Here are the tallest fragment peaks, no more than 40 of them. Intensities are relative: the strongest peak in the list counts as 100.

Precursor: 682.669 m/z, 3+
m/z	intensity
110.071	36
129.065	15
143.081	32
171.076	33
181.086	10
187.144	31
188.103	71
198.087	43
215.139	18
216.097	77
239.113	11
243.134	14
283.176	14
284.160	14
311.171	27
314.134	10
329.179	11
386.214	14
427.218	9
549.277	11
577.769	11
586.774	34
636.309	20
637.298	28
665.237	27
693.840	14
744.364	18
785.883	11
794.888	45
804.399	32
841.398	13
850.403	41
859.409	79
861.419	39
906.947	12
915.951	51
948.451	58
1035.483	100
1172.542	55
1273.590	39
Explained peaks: 386.214 is y4, 549.277 is y5 +Y, 636.309 is y6 +S, 804.399 is y8 +PA, 861.419 is y9 +G, 948.451 is y10 +S, 1035.483 is y11 +S, 1172.542 is y12 +H, 586.774 is y12++, 1273.590 is y13 +T, 637.298 is y13++, 693.840 is y14++ +L, 744.364 is y15++ +T, 794.888 is y16++ +T, 915.951 is y18++ +IE, 216.097 is b2 +NT, 329.179 is b3 +I, 859.409 is b17++, 577.769 is y12-H2O++, 785.883 is y16-H2O++, 906.947 is y18-H2O++, 198.087 is b2-H2O, 311.171 is b3-H2O, 850.403 is b17-H2O++, 188.103 is a2, 187.144 is internal TI-CO, 215.139 is internal TI, 239.113 is internal TH, 243.134 is internal IE, 110.071 is Imm-H
Proposed peptide: NTIETTLTHSSGPASYGGPR 99%
Mods: none; Calculated mass: 2044.9814 Da; Intensity explained: 86%; Bond coverage: 15 of 19; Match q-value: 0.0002; Precursor neutral mass: 2044.985 Da; Cleavage: one end was not made by the enzyme

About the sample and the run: Conditions of this sample: organism: Brassica napus; material: rapeseed protein isolate; extract: alkaline extraction, acid precipitation, soluble at pH 7.2, ultrafiltration 3 kDa. Enzyme used for proteolysis: trypsin. Instrument used: Orbitrap Exploris 480. Fragmentation used: HCD.